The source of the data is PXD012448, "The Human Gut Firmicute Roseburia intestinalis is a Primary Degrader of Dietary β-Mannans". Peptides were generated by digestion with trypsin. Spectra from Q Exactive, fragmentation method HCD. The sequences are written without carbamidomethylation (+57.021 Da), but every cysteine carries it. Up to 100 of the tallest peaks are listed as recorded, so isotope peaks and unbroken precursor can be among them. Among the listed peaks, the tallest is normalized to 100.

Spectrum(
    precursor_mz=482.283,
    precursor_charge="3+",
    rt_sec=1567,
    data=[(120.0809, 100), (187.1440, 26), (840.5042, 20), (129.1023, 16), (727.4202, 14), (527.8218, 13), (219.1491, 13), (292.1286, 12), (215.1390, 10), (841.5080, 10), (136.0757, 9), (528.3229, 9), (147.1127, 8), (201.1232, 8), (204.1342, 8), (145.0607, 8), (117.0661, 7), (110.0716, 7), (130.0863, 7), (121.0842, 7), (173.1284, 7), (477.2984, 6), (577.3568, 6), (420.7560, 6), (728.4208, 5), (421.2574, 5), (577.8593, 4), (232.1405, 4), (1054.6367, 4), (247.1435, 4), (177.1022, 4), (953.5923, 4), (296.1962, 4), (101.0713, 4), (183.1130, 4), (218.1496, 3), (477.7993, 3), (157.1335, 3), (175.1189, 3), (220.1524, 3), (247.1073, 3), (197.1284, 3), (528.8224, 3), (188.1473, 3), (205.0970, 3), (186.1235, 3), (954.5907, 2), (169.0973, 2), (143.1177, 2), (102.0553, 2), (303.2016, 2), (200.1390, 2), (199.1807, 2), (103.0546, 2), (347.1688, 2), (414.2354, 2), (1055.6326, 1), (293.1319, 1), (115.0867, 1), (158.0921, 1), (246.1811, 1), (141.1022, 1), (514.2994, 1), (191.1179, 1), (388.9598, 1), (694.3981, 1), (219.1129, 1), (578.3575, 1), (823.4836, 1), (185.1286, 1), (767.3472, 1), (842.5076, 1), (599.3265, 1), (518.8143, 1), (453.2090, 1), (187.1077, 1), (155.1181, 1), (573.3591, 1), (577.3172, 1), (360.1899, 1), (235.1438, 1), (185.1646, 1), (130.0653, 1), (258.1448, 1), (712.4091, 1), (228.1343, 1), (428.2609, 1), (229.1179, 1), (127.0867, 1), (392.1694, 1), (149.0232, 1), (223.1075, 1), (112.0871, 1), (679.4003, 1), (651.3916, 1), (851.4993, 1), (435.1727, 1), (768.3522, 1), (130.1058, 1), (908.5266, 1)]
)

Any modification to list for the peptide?
No modification to report.

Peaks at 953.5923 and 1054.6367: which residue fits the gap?
The step is 101.0444; threonine (T) has residue mass 101.0477 and matches it.

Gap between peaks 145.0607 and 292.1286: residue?
A gap of 147.0679 fits phenylalanine (F), residue mass 147.0684.

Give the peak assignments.
120.0809 (F immonium), 187.1440 (int TI-CO), 840.5042 (y8), 129.1023 (y1-H2O), 727.4202 (y7), 527.8218 (y10 2+), 219.1491 (int FV-CO), 292.1286 (b3), 215.1390 (int TI), 841.5080 (y8 13C), 528.3229 (y10 2+ 13C), 147.1127 (y1), 201.1232 (int VT), 204.1342 (y2), 145.0607 (b2), 117.0661 (a2), 130.0863 (y1-NH3), 121.0842 (F immonium 13C), 173.1284 (int VT-CO), 477.2984 (y9 2+), 577.3568 (y11 2+), 420.7560 (y8 2+), 728.4208 (y7 13C), 421.2574 (y8 2+ 13C), 577.8593 (y11 2+ 13C), 1054.6367 (y10), 247.1435 (int FV), 177.1022 (int GF-CO), 953.5923 (y9), 183.1130 (int VT-H2O), 477.7993 (y9 2+ 13C), 220.1524 (int FV-CO 13C), 197.1284 (int TI-H2O), 528.8224 (y10 2+ 13C2), 188.1473 (int TI-CO 13C), 205.0970 (int GF), 186.1235 (y2-H2O), 954.5907 (y9 13C), 303.2016 (y3), 1055.6326 (y10 13C), 293.1319 (b3 13C), 514.2994 (y5), 578.3575 (y11 2+ 13C2), 823.4836 (y8-NH3), 842.5076 (y8 13C2), 518.8143 (y10-H2O 2+), 187.1077 (y2-NH3), 112.0871 (R-NH3 immonium), 679.4003 (y13 2+), 130.1058 (y1-H2O 13C)

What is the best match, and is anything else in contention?
SGFVTIIGRPNVGK
Probability correct: 99%

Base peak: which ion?
mz=120.0809; ion=F immonium; description=the immonium ion of phenylalanine

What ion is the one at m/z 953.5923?
The annotation at m/z 953.5923 is y9, which stands for the last 9 residues (IIGRPNVGK), charge 1+.

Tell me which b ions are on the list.
b2 and b3.